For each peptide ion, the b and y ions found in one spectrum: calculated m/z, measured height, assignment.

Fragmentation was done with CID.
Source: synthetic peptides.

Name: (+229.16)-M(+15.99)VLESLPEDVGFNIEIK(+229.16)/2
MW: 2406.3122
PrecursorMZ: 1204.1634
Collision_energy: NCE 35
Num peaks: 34
376.276 34 y1
377.206 4 b1
476.274 6 b2
489.360 11 y2
589.358 1 b3
618.402 6 y3
632.361 1 y9^2
718.401 12 b4
731.486 4 y4
801.951 2 y12^2
805.433 13 b5
845.529 3 y5
909.988 1 y14^2
918.517 17 b6
966.530 2 y15^2
992.598 6 y6
1015.570 11 b7
1016.064 1 y16^2
1049.619 36 y7
1144.612 11 b8
1148.688 41 y8
1259.639 22 b9
1263.715 7 y9
1358.708 7 b10
1392.757 2 y10
1415.729 2 b11
1489.810 100 y11
1602.894 16 y12
1676.840 2 b13
1689.926 14 y13
1789.924 3 b14
1818.969 3 y14
1918.967 5 b15
1932.053 5 y15

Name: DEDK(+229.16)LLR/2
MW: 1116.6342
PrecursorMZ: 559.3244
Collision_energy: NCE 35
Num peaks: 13
175.119 7 y1
288.203 1 y2
359.184 2 b4^2
379.776 82 y4^2
401.287 3 y3
415.727 1 b5^2
437.290 27 y5^2
472.269 2 b6^2
501.811 100 y6^2
717.362 6 b4
758.545 2 y4
830.446 10 b5
943.530 15 b6

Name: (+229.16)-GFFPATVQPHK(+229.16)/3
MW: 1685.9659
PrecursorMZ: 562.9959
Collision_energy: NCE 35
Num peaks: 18
257.171 15 y2^2
305.697 43 y3^2
369.727 3 y4^2
376.276 22 y1
419.261 3 y5^2
434.260 2 b2
469.785 2 y6^2
513.335 18 y2
581.328 21 b3
610.387 100 y3
627.364 1 y9^2
656.356 4 b10^2
738.446 7 y4
749.418 14 b5
850.466 21 b6
938.562 1 y6
949.534 14 b7
1077.593 20 b8

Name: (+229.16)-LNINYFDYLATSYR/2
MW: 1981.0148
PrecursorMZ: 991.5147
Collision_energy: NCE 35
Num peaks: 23
343.254 8 b1
425.214 2 y3
457.297 19 b2
526.262 4 y4
570.381 10 b3
597.299 6 y5
684.424 19 b4
710.383 4 y6
820.391 3 y13^2
847.488 19 b5
873.446 100 y7
994.556 4 b6
1109.583 85 b7
1135.542 15 y9
1272.646 13 b8
1298.605 13 y10
1385.730 10 b9
1412.648 22 y11
1456.767 7 b10
1525.732 8 y12
1557.815 2 b11
1639.775 18 y13
1807.910 2 b13

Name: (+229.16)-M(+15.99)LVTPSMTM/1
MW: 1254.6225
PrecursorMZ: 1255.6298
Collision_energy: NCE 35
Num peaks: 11
377.206 6 b1
490.290 14 b2
566.231 6 y5
589.358 43 b3
667.279 6 y6
690.406 100 b4
766.347 1 y7
874.491 13 b6
879.431 5 y8
1005.531 36 b7
1106.579 46 b8

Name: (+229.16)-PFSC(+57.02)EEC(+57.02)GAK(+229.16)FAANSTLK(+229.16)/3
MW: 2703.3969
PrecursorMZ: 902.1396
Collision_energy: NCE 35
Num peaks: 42
327.223 1 b1
376.276 36 y1
431.763 1 y6^2
474.291 13 b2
489.360 18 y2
561.323 8 b3
590.407 12 y3
677.440 27 y4
719.445 25 y9^2
721.354 12 b4
754.964 12 y10^2
783.474 32 y11^2
791.482 37 y5
812.897 100 b10^2
850.397 38 b5
862.520 51 y6
863.490 62 y12^2
886.431 58 b11^2
921.950 56 b12^2
928.011 26 y13^2
933.557 32 y7
957.468 44 b13^2
979.439 25 b6
992.532 18 y14^2
1014.490 44 b14^2
1058.006 11 b15^2
1072.548 13 y15^2
1080.625 37 y8
1108.529 24 b16^2
1116.064 40 y16^2
1139.470 10 b7
1165.072 24 b17^2
1189.598 19 y17^2
1196.491 17 b8
1267.528 33 b9
1437.883 4 y9
1565.942 1 y11
1624.786 1 b10
1725.972 1 y12
1771.855 1 b11
1842.892 2 b12
1913.929 1 b13

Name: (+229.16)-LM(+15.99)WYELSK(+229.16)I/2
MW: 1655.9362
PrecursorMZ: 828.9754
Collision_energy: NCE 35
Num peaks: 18
343.254 26 b1
489.360 16 y2
490.290 17 b2
491.295 4 y6^2
576.392 34 y3
584.334 20 y7^2
657.852 2 y8^2
676.369 13 b3
689.476 41 y4
763.428 100 b8^2
818.518 18 y5
839.432 6 b4
968.475 24 b5
981.582 27 y6
1081.559 15 b6
1167.661 30 y7
1168.591 17 b7
1314.697 19 y8

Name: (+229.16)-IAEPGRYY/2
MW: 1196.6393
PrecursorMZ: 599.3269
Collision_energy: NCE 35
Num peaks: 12
343.254 18 b1
345.145 5 y2
414.291 16 b2
427.258 52 b6^2
501.246 1 y3
508.790 6 b7^2
543.334 100 b3
640.387 1 b4
655.320 87 y5
697.408 6 b5
784.362 5 y6
855.400 24 y7

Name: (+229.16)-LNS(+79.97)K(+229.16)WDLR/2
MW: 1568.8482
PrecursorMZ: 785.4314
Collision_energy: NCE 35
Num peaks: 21
288.203 100 y2
295.158 1 y4^2
343.254 7 b1
403.230 7 y3
457.297 9 b2
473.787 9 y5^2
491.280 3 b4^2
557.286 2 y6^2
584.320 4 b5^2
589.309 9 y4
614.308 7 y7^2
624.296 2 b3
641.833 7 b6^2
698.376 12 b7^2
946.567 24 y5
981.553 4 b4
1113.566 7 y6
1167.633 11 b5
1227.608 3 y7
1282.660 78 b6
1395.744 8 b7

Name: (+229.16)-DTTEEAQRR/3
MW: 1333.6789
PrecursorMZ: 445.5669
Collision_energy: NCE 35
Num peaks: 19
166.114 3 y2^2
175.119 27 y1
230.143 16 y3^2
265.662 76 y4^2
330.183 100 y5^2
331.220 28 y2
345.197 30 b1
394.704 6 y6^2
459.279 5 y3
495.752 62 y8^2
530.316 8 y4
547.292 24 b3
580.791 58 b8^2
659.358 7 y5
676.335 57 b4
788.401 1 y6
805.378 28 b5
876.415 3 b6
1004.473 2 b7

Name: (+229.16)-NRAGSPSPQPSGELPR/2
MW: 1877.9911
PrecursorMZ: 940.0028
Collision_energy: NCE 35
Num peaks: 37
272.172 4 y2
344.213 7 b1
385.256 33 y3
442.235 3 y8^2
500.314 17 b2
514.298 1 y4
562.804 10 b9^2
571.320 12 y5
582.804 1 y11^2
611.331 13 b10^2
628.373 10 b4
654.831 7 y13^2
658.352 3 y6
683.357 9 b12^2
690.349 1 y14^2
715.405 11 b5
747.879 100 b13^2
755.405 38 y7
768.400 15 y15^2
804.421 45 b14^2
812.458 18 b6
852.947 26 b15^2
883.463 9 y8
899.490 24 b7
980.516 33 y9
996.542 4 b8
1067.548 8 y10
1124.601 42 b9
1164.601 58 y11
1221.654 2 b10
1251.633 10 y12
1308.654 27 y13
1365.707 7 b12
1379.691 44 y14
1494.750 64 b13
1607.834 24 b14
1704.887 11 b15

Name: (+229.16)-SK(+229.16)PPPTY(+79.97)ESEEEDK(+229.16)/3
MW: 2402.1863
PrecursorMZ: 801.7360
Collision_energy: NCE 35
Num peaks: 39
246.155 15 y2^2
310.676 2 y3^2
317.202 23 b1
337.734 37 b2^2
375.198 4 y4^2
376.276 61 y1
386.260 7 b3^2
434.786 6 b4^2
439.719 20 y5^2
483.235 3 y6^2
491.303 18 y2
533.837 13 b6^2
547.756 4 y7^2
620.345 26 y3
655.352 18 b7^2
669.271 4 y8^2
674.460 100 b2
719.795 33 y9^2
749.388 51 y4
763.389 80 b9^2
768.321 18 y10^2
771.513 60 b3
816.848 14 y11^2
827.910 9 b10^2
865.374 91 y12^2
868.566 6 b4
878.430 12 y5
892.431 23 b11^2
956.953 21 b12^2
965.618 35 b5
1014.466 52 b13^2
1044.003 7 y13^2
1066.666 4 b6
1094.505 13 y7
1309.696 1 b7
1337.535 5 y8
1535.635 4 y10
1632.688 7 y11
1729.741 12 y12